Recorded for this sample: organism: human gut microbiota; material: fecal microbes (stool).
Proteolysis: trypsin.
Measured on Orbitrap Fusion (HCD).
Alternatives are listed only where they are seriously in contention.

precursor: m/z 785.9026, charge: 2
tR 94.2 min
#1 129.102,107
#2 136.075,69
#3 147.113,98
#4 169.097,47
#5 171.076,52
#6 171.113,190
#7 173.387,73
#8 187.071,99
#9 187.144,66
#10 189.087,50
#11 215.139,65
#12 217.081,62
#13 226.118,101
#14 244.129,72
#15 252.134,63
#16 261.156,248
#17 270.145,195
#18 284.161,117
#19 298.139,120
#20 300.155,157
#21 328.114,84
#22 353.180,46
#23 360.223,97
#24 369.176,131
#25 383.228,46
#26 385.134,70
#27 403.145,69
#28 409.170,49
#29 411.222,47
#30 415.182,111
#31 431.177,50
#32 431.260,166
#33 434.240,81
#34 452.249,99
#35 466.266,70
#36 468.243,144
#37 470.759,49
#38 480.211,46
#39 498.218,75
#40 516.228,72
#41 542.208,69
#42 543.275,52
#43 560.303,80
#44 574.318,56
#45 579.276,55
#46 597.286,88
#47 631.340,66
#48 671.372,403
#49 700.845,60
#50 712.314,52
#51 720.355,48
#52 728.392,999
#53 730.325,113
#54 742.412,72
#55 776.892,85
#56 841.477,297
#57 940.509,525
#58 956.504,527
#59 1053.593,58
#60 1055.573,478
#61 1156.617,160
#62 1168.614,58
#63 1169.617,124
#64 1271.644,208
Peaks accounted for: [(147.113, "y1"), (261.156, "y2"), (360.223, "y3"), (431.260, "y4"), (560.303, "y5"), (631.340, "y6"), (728.392, "y7"), (841.477, "y8"), (956.504, "y9"), (1055.573, "y10"), (1156.617, "y11"), (1271.644, "y12"), (700.845, "y13^2+"), (171.113, "b2"), (300.155, "b3"), (415.182, "b4"), (516.228, "b5"), (730.325, "b7"), (129.102, "y1-H2O"), (244.129, "y2-NH3"), (543.275, "y5-NH3"), (720.355, "y14-H2O^2+"), (498.218, "b5-H2O"), (597.286, "b6-H2O"), (712.314, "b7-H2O"), (776.892, "precursor-H2O^2+"), (169.097, "int(PA)"), (187.071, "int(GE)"), (189.087, "int(DT-CO)"), (217.081, "int(DT)"), (298.139, "int(PAE)"), (369.176, "int(PAEA)"), (403.145, "int(GEDT)"), (411.222, "int(LPAE)"), (431.177, "int(DTVD)"), (468.243, "int(PAEAV)")]
Match: IGEDTVDLPAEAVNK
Match confidence: 99%
Chemical formula: C67H111N17O26; Calculated mass: 1569.7886 Da; Error: +1.3 ppm; Matched intensity: 66%; Backbone bonds with an ion: 13 of 14; Precursor neutral mass: 1569.791 Da; Order not shown by the fragments: I1-G2